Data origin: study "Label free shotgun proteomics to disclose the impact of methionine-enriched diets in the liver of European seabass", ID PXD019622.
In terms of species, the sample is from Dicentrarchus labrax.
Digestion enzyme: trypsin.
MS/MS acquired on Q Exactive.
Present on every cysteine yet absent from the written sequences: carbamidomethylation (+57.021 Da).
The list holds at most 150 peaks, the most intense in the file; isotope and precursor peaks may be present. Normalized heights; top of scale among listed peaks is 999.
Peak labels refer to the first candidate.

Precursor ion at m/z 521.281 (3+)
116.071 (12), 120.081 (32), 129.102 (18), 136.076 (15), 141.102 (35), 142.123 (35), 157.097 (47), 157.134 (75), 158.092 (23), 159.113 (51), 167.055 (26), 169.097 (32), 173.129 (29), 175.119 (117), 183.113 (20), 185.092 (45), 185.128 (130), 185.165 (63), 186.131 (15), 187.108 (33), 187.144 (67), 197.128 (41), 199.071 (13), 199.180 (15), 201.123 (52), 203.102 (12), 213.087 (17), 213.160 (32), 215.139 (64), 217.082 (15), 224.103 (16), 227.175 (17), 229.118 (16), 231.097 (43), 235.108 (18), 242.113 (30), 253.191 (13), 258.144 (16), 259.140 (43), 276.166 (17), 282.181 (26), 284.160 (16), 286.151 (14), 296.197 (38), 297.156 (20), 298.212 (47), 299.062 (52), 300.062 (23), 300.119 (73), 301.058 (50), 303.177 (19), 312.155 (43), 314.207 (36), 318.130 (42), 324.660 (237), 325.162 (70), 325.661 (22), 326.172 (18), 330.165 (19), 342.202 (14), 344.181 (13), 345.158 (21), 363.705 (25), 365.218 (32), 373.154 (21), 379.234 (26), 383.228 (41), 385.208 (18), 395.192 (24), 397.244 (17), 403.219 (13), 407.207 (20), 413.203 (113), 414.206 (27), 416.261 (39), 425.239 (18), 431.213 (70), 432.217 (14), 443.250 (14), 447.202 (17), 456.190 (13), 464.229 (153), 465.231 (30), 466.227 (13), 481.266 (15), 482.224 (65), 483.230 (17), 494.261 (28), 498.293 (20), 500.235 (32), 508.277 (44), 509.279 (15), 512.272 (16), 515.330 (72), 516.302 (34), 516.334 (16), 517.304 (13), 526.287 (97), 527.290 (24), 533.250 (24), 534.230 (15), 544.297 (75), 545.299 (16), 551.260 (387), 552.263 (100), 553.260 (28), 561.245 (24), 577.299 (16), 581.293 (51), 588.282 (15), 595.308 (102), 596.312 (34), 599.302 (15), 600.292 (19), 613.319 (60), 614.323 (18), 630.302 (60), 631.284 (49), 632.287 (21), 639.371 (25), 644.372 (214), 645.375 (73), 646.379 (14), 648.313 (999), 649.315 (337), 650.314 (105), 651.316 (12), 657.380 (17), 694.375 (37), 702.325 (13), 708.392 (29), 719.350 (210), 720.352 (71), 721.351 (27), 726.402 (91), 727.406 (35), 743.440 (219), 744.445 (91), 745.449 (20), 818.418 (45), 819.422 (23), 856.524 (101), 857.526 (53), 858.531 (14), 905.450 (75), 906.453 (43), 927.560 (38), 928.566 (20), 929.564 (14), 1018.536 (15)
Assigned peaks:
y6 648.313
y5 551.260
y6 iso1 649.315
y6²⁺ 324.660
y7 719.350
y4 464.229
y1 175.119
b4-H2O 413.203
y6 iso2 650.314
y5 iso1 552.263
b5-H2O 526.287
b7-H2O 726.402
b5 544.297
y9 905.450
internal TES-H2O 300.119
y7 iso1 720.352
y6²⁺ iso1 325.162
b4 431.213
a2 187.144
b2 215.139
y6-H2O 630.302
internal SL 201.123
internal SV-CO 159.113
y6-NH3 631.284
internal PS-CO 157.097
internal PS 185.092
y8 818.418
internal ESL-H2O 312.155
y9 iso1 906.453
internal TE 231.097
y2-NH3 259.140
internal TES 318.130
b2-H2O 197.128
internal SLL-H2O 296.197
internal SLL 314.207
internal AP-CO 141.102
b7-H2O iso1 727.406
a5 516.302
internal SV 187.108
internal AP 169.097
internal PSG 242.113
y4 iso1 465.231
internal SL-CO 173.129
y7 iso2 721.351
b4-H2O iso1 414.206
b6-H2O 639.371
y5-H2O 533.250
b5-H2O iso1 527.290
y8 iso1 819.422
y1-NH3 158.092
y6²⁺ iso2 325.661
y6-NH3 iso1 632.287
internal PSGM 373.154
internal SL-H2O 183.113
y3 407.207
internal ESL 330.165
b3-H2O 326.172
b6 657.380
y2 276.166
internal TE-H2O 213.087
internal LL 227.175
y4-NH3 447.202
b5 iso1 545.299
y4-NH3²⁺ 224.103
internal SVA 258.144
internal ES 217.082
internal LL-CO 199.180
y5-NH3 534.230
y10 1018.536
b4 iso1 432.217
internal ESLL 443.250
y7-NH3 702.325
a5 iso1 517.304
b3 344.181
internal ES-H2O 199.071
a4 403.219
internal TE-CO 203.102
y6 iso3 651.316
Best hit: ITESLLSVAPSGMTR - 0.99
Modified residues: none; Molecular formula: C66H116N18O23S; Calculated monoisotopic mass: 1560.8181 Da; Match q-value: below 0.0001; Stretches of unproven order: I1-T2
Likely also present: LAIVEVLQR [z=2] - b2 185.128, b3 298.212, y2 303.177, y3 416.261, y4 515.330, y5 644.372, y6 743.440, y7 856.524, y8 927.560